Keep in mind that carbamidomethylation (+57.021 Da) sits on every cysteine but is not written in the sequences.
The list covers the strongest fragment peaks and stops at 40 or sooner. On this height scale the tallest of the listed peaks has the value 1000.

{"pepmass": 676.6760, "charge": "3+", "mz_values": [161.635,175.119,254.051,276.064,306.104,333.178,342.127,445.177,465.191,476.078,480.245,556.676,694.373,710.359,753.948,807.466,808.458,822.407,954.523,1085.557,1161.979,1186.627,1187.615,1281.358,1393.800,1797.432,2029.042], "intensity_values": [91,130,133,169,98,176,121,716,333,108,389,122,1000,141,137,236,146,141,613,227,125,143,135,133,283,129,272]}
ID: ESPGPINFTMFLTLFGEK
Confidence in the match: high
Theoretical neutral mass: 2027.0074 Da | Precursor error: -0.6 ppm | Bond coverage: 7 of 17 | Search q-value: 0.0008 | Source protein: EF-hand domain-containing protein (NEMVEDRAFT_v1g240868, A7RUY1) | Species: Nematostella vectensis | Order not fixed by the main ion series: E1-F8, T13-L14, G16-K18
Fragment ions: y6 at 694.373, y8 at 954.523, y4 at 480.245, y7 at 807.466, y9 at 1085.557, y3 at 333.178, y10 at 1186.627

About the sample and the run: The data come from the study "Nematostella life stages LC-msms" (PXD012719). The sample originates from Nematostella vectensis. The peptides come from proteins digested with trypsin. The data come from Q Exactive. Fragment m/z values are singly charged equivalents where a charge could be assigned, and as recorded otherwise.